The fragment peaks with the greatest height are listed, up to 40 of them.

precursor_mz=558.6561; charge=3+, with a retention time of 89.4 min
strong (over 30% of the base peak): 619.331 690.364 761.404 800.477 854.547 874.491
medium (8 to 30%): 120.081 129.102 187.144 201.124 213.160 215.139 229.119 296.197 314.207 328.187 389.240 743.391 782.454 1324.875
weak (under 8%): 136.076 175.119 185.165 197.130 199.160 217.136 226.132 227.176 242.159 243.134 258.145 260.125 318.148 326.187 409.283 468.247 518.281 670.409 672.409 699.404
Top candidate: LKSVMLQIAATELEK
Conf.: 0.98
Next best: nothing close
Modifications: none; Elemental formula: C74H132N18O23S; Calculated mass: 1672.9433 Da; Error: +1.9 ppm; Intensity explained: 60%; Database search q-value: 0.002; Protein's organism: Mus musculus
Labelled peaks: y3 (389.240), y4 (518.281), y5 (619.331), y6 (690.364), y7 (761.404), y8 (874.491), b6 (672.409), b7 (800.477), y1-H2O (129.102), y2-H2O (258.145), y7-H2O (743.391), b7-H2O (782.454), int EL-CO (215.139), int EL (243.134), int SVM (318.148)

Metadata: Biological source: Mus musculus. The sample: strain: CBB6F1; material: mandible (dentary); genotype: wild type; treatment: post-mortem at 21 °C; time: 24 h post-mortem. enzyme=trypsin. Spectra from Q Exactive.